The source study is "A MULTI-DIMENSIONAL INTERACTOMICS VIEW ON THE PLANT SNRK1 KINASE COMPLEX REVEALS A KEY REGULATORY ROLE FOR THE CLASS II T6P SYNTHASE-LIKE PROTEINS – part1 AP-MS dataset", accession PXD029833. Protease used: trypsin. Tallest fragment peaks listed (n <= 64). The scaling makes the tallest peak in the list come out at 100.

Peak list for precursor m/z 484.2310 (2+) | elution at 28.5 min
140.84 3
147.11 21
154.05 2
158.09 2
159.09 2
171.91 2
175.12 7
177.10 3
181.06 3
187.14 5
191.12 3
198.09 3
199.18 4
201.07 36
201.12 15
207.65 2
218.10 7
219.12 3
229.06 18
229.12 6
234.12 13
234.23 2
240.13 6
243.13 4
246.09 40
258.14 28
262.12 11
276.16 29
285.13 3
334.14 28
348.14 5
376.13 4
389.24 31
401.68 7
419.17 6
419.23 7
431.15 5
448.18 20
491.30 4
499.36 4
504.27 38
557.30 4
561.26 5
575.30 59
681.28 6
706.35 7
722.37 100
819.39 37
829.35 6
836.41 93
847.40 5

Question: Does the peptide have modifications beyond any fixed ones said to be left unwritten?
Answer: Negative.

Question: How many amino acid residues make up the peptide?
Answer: Its length is 8 residues.

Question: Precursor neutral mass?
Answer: It is 966.447 Da, since (m/z − 1.00728) × 2 gives that value.

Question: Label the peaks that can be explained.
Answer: 147.11 [y1+ +K]; 276.16 [y2+ +E]; 389.24 [y3+ +I]; 504.27 [y4+ +D]; 575.30 [y5+ +A]; 722.37 [y6+ +F]; 836.41 [y7+ +N]; 246.09 [b2+ +MN]; 258.14 [y2-H2O+]; 819.39 [y7-NH3+]; 229.06 [b2-NH3+]; 376.13 [b3-NH3+]; 218.10 [a2+]; 201.12 [int(DI-CO)]; 229.12 [int(DI)]; 234.12 [int(NF-CO)]; 243.13 [int(IE)]; 262.12 [int(NF)]; 334.14 [int(FAD)]; 448.18 [int(NFAD)]

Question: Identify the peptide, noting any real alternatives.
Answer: MNFADIEK
Assignment confidence: very strong